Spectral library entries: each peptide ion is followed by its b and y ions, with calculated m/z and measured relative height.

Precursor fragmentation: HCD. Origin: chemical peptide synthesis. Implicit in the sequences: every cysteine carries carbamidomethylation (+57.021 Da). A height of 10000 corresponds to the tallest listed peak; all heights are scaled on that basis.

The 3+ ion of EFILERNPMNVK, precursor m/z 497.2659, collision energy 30
- 550.798 | 10000 [y9²⁺]
- 607.340 | 4600 [y10²⁺]
- 494.256 | 4399 [y8²⁺]
- 429.734 | 1300 [y7²⁺]
- 147.113 | 1200 [y1]
- 294.662 | 900 [y5²⁺]
- 588.317 | 700 [y5]
- 632.329 | 700 [b5]
- 246.181 | 500 [y2]
- 277.118 | 500 [b2]
- 360.224 | 500 [y3]
- 491.265 | 400 [y4]
- 680.874 | 400 [y11²⁺]
- 702.360 | 300 [y6]

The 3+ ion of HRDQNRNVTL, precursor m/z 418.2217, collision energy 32
- 461.224 | 10000 [b7²⁺]
- 510.758 | 1899 [b8²⁺]
- 404.202 | 1700 [b6²⁺]
- 132.102 | 1600 [y1]
- 409.194 | 900 [b3]
- 233.150 | 800 [y2]
- 561.282 | 800 [b9²⁺]
- 205.101 | 400 [b3²⁺]
- 294.167 | 300 [b2]
- 147.587 | 200 [b2²⁺]
- 558.299 | 200 [y9²⁺]
- 537.253 | 100 [b4]
- 651.296 | 100 [b5]

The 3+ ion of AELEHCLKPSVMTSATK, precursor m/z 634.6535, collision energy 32
- 201.087 | 10000 [b2]
- 921.471 | 9800 [y9]
- 461.239 | 8301 [y9²⁺]
- 730.373 | 4600 [y13²⁺]
- 638.318 | 4399 [y6]
- 740.303 | 3799 [b6]
- 851.437 | 3799 [y15²⁺]
- 853.387 | 3799 [b7]
- 824.418 | 3701 [y8]
- 147.113 | 3301 [y1]
- 248.160 | 3101 [y2]
- 507.277 | 2700 [y5]
- 737.386 | 2500 [y7]
- 794.895 | 2400 [y14²⁺]
- 661.844 | 2100 [y12²⁺]
- 580.273 | 2000 [b5]
- 314.171 | 1899 [b3]
- 406.230 | 1600 [y4]
- 981.482 | 1600 [b8]
- 525.287 | 1200 [y10²⁺]
- 319.198 | 1000 [y3]
- 539.771 | 800 [b9²⁺]
- 1049.566 | 800 [y10]
- 443.214 | 600 [b4]
- 1162.650 | 600 [y11]
- 915.958 | 500 [y16²⁺]
- 491.245 | 400 [b8²⁺]
- 583.287 | 400 [b10²⁺]
- 632.821 | 400 [b11²⁺]
- 1322.681 | 400 [y12]
- 698.342 | 300 [b12²⁺]
- 792.381 | 300 [b14²⁺]
- 827.900 | 300 [b15²⁺]
- 748.865 | 100 [b13²⁺]

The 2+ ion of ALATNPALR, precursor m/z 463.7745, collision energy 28
- 742.421 | 10000 [y7]
- 185.128 | 6899 [b2]
- 456.293 | 5498 [y4]
- 671.383 | 4399 [y6]
- 570.336 | 2700 [y5]
- 256.166 | 1400 [b3]
- 175.119 | 500 [y1]
- 285.672 | 500 [y5²⁺]
- 357.213 | 400 [b4]
- 336.195 | 300 [y6²⁺]
- 371.714 | 300 [y7²⁺]
- 428.256 | 300 [y8²⁺]
- 228.650 | 200 [y4²⁺]
- 288.203 | 200 [y2]
- 359.240 | 200 [y3]
- 471.256 | 200 [b5]
- 855.505 | 100 [y8]

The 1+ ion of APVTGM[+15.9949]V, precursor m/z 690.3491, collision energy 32
- 423.191 | 10000 [y4]
- 369.213 | 9102 [b4]
- 169.097 | 8599 [b2]
- 265.122 | 7998 [y2]
- 619.312 | 7300 [y6]
- 268.166 | 6099 [b3]
- 573.270 | 5200 [b6]
- 426.235 | 4199 [b5]
- 322.143 | 3601 [y3]
- 522.259 | 1100 [y5]

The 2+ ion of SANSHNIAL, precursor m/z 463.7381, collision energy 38
- 611.253 | 10000 [b6]
- 132.102 | 6699 [y1]
- 159.076 | 3999 [b2]
- 497.210 | 2900 [b5]
- 203.139 | 2700 [y2]
- 724.337 | 1899 [b7]
- 306.130 | 1100 [b6²⁺]
- 273.119 | 300 [b3]
- 360.151 | 300 [b4]
- 795.374 | 300 [b8]
- 249.109 | 100 [b5²⁺]
- 362.672 | 100 [b7²⁺]
- 768.400 | 100 [y7]

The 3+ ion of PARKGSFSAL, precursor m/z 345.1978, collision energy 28
- 132.102 | 10000 [y1]
- 451.746 | 3999 [b9²⁺]
- 416.227 | 3601 [b8²⁺]
- 372.711 | 1200 [b7²⁺]
- 597.347 | 1200 [b6]
- 203.139 | 1000 [y2]
- 744.415 | 1000 [b7]
- 299.177 | 700 [b6²⁺]
- 325.198 | 600 [b3]
- 169.097 | 500 [b2]
- 290.171 | 400 [y3]
- 510.315 | 400 [b5]
- 709.388 | 300 [y7]
- 453.293 | 200 [b4]
- 831.447 | 200 [b8]
- 255.661 | 100 [b5²⁺]

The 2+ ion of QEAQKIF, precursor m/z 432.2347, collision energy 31
- 166.086 | 10000 [y1]
- 407.265 | 3101 [y3]
- 329.146 | 2500 [b3]
- 279.170 | 2100 [y2]
- 258.108 | 1200 [b2]
- 606.361 | 1000 [y5]
- 457.204 | 700 [b4]

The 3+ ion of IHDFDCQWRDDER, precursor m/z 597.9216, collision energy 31
- 771.307 | 10000 [y11²⁺]
- 304.162 | 5148 [y2]
- 713.794 | 3131 [y10²⁺]
- 251.150 | 2828 [b2]
- 582.746 | 2019 [y8²⁺]
- 839.837 | 1010 [y12²⁺]
- 175.119 | 909 [y1]
- 744.802 | 606 [b11²⁺]
- 366.177 | 505 [b3]
- 419.188 | 404 [y3]
- 640.260 | 404 [y9²⁺]
- 534.215 | 202 [y4]
- 628.273 | 202 [b5]

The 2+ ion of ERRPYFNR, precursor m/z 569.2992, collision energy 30
- 504.778 | 10000 [y7²⁺]
- 175.119 | 3501 [y1]
- 696.346 | 3000 [y5]
- 963.480 | 1801 [b7]
- 852.448 | 1700 [y6]
- 426.727 | 1300 [y6²⁺]
- 442.252 | 1200 [b3]
- 482.243 | 1000 [b7²⁺]
- 286.151 | 700 [b2]
- 436.230 | 500 [y3]

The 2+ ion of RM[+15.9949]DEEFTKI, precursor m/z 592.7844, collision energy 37
- 677.256 | 10000 [b5]
- 824.324 | 5801 [b6]
- 260.197 | 5698 [y2]
- 925.372 | 3701 [b7]
- 548.213 | 2200 [b4]
- 419.171 | 1400 [b3]
- 361.245 | 1100 [y3]
- 132.102 | 600 [y1]
- 274.610 | 300 [b4²⁺]
- 463.190 | 300 [b7²⁺]
- 508.313 | 300 [y4]
- 304.144 | 200 [b2]
- 339.132 | 200 [b5²⁺]
- 1053.467 | 200 [b8]